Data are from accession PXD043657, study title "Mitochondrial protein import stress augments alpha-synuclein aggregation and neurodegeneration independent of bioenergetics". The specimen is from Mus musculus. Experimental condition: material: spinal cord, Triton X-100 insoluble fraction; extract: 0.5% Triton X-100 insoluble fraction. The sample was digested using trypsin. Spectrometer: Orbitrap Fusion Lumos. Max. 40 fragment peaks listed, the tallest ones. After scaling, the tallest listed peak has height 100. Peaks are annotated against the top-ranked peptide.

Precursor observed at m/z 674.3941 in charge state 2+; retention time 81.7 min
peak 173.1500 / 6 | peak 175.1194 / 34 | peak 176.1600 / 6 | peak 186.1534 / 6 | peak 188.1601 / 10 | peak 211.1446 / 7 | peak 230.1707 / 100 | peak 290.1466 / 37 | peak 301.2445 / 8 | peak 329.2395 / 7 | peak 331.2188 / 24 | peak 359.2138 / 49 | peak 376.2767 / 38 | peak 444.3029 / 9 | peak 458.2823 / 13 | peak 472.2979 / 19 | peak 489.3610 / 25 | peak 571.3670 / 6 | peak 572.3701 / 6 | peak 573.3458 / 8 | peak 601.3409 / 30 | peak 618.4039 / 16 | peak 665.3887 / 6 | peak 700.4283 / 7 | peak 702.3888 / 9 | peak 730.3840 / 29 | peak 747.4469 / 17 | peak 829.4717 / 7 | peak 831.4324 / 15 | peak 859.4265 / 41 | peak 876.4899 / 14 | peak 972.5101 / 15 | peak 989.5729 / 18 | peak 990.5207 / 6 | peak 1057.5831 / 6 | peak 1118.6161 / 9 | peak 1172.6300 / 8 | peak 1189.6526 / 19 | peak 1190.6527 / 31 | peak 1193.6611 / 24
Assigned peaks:
376.28,y(1) +K[TMT6plex]
489.36,y(2) +L
618.40,y(3) +E
747.45,y(4) +E
876.49,y(5) +E
989.57,y(6) +L
359.21,b(1) +[TMT6plex]-E
472.30,b(2) +L
601.34,b(3) +E
730.38,b(4) +E
859.43,b(5) +E
972.51,b(6) +L
331.22,a(1)
444.30,a(2)
573.35,a(3)
702.39,a(4)
831.43,a(5)
665.39,p-H2O++
230.17,cleaved tag
Best hit: [TMT6plex]-ELEEELK[TMT6plex]
Posterior probability: 45%
Alternatives: [TMT6plex]-ELEEEIK[TMT6plex] (prob. 45%); [TMT6plex]-EIEEELK[TMT6plex] (prob. 10%)